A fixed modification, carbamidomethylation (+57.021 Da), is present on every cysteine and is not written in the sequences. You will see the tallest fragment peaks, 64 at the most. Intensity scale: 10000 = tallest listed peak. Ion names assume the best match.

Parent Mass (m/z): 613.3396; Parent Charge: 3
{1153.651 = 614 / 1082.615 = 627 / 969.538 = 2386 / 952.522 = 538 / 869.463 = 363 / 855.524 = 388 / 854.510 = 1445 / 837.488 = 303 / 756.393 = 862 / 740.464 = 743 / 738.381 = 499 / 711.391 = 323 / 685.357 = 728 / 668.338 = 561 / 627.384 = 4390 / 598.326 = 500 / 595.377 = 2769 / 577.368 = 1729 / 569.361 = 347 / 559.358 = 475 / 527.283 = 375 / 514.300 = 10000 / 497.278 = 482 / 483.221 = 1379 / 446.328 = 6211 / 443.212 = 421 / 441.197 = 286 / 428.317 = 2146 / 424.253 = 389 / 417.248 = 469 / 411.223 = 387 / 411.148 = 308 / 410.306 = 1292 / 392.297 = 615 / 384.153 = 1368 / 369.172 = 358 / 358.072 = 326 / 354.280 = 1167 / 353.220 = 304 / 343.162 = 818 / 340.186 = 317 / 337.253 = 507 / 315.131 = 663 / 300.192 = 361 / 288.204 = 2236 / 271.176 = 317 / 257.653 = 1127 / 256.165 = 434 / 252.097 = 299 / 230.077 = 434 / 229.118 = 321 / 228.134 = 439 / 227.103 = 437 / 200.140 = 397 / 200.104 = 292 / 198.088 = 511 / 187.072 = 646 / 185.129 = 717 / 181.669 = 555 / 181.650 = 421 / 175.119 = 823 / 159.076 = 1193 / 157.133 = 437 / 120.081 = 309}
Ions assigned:
ion	m/z
y1	175.119
y2	288.204
y3	417.248
y4	514.300
y4(2+)	257.653
y5	627.384
y6	740.464
y7	854.510
y8	969.538
y9	1082.615
y10	1153.651
b2	187.072
b3	315.131
b7	685.357
b8	756.393
b9	869.463
y2-NH3	271.176
y4-NH3	497.278
y7-NH3	837.488
y8-NH3	952.522
b4-H2O	384.153
b5-H2O	483.221
b8-H2O	738.381
a2	159.076
int. LA-CO	157.133
int. LA	185.129
int. AQ	200.104
int. NL-CO	200.140
int. PE	227.103
int. NL	228.134
int. ID	229.118
int. DN	230.077
int. LAA	256.165
int. SVL	300.192
int. LPE	340.186
int. IDN	343.162
Candidate: DAQSVLAAIDNLLPEIR (0.99)
PTMs: none; Chemical formula: C80H136N22O27; Calculated monoisotopic mass: 1836.9945 Da; Precursor error: +1.3 ppm; Intensity explained: 62%; Bond coverage: 12 of 16; Source protein: Flavin-dependent monooxygenase, oxygenase subunit HsaA (hsaA, P9WJA1); Residues: 8-24; Neutral mass: 1836.997 Da; Residues the ladder does not order: D1-A2, S4-A7

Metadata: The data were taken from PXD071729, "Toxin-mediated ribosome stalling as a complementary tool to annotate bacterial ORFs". The sample was obtained from Mycobacterium tuberculosis H37Rv. The enzyme used for digestion was trypsin. Analysis was carried out on Orbitrap Eclipse.